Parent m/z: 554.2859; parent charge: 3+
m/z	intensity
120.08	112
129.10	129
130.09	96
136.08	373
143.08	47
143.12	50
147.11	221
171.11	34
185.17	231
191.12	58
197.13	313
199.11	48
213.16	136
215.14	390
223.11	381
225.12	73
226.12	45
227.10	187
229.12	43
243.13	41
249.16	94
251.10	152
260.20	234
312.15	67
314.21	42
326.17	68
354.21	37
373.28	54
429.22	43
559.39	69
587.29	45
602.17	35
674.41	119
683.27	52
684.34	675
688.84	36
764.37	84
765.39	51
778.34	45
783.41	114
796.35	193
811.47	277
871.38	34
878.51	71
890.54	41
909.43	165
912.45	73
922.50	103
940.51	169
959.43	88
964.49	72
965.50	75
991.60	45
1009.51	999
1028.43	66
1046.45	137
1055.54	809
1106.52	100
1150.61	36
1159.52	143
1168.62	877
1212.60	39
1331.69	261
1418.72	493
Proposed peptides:
#1 ELSYIDEHDSVILK (secure)
Mods: none
Elemental formula: C74H117N17O26
Calculated monoisotopic mass: 1659.8356 Da
Precursor mass error: +0.2 ppm
Share of listed intensity explained: 56%
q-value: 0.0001
Measured neutral mass: 1659.836 Da
Identified fragments: 1168.62 is y10, 1055.54 is y9, 1418.72 is y12, 215.14 is a2, 223.11 is int. SY-CO, 136.08 is imm Y, 811.47 is y7, 1331.69 is y11, 260.20 is y2, 185.17 is int. VI-CO, 147.11 is y1, 940.51 is y8, 251.10 is int. SY, 213.16 is int. VI, 129.10 is y1-H2O, 674.41 is y6, 922.50 is y8-H2O, 130.09 is y1-NH3, 225.12 is b2-H2O, 559.39 is y5, 312.15 is b3-H2O, 373.28 is y3, 229.12 is int. ID, 243.13 is b2, 1150.61 is y10-H2O

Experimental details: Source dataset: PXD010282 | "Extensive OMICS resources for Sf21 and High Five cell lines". Organisms in this study: Spodoptera frugiperda and Trichoplusia ni. Sample details: strain: High Five; material: cells; extract: tryptic peptides, high pH reversed-phase prefractionated; method: MaxQuant Andromeda peak list, HCD FTMS. Protein cleavage by trypsin. Peaks come from MaxQuant's processed lists, in which most multiply charged fragments are given as 1+.